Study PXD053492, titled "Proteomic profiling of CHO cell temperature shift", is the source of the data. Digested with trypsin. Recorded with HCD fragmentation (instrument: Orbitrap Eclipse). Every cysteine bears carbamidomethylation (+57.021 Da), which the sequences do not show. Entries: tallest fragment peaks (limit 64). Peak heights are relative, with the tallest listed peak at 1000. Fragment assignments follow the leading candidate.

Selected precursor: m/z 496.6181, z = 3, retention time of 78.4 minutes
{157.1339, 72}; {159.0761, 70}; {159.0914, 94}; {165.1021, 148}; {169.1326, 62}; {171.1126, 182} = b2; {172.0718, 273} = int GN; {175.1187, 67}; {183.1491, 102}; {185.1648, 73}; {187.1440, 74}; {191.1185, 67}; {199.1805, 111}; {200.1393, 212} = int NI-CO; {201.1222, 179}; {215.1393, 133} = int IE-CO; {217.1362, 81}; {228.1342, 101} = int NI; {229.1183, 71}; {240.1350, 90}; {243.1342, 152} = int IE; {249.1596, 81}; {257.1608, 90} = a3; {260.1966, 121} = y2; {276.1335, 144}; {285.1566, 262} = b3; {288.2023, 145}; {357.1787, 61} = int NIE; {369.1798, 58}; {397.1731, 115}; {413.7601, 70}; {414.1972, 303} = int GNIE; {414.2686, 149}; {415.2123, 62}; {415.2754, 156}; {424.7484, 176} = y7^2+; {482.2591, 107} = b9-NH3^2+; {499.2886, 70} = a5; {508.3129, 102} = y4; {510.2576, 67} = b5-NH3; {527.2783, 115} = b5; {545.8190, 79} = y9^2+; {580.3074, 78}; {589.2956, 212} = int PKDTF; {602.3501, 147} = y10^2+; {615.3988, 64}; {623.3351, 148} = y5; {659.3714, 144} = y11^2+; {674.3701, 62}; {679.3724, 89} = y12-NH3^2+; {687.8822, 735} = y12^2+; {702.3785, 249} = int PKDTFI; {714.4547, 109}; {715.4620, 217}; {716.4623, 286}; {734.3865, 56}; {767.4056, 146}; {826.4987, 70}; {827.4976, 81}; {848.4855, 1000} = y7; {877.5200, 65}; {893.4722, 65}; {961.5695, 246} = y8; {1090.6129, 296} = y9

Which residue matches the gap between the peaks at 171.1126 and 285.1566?
The gap equals 114.0440 and corresponds to asparagine (N), which has a residue mass of 114.0429.

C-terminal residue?
That is lysine (K).

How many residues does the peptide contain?
Number of residues: 13.

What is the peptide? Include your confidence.
IGNIEIPKDTFIK, near certain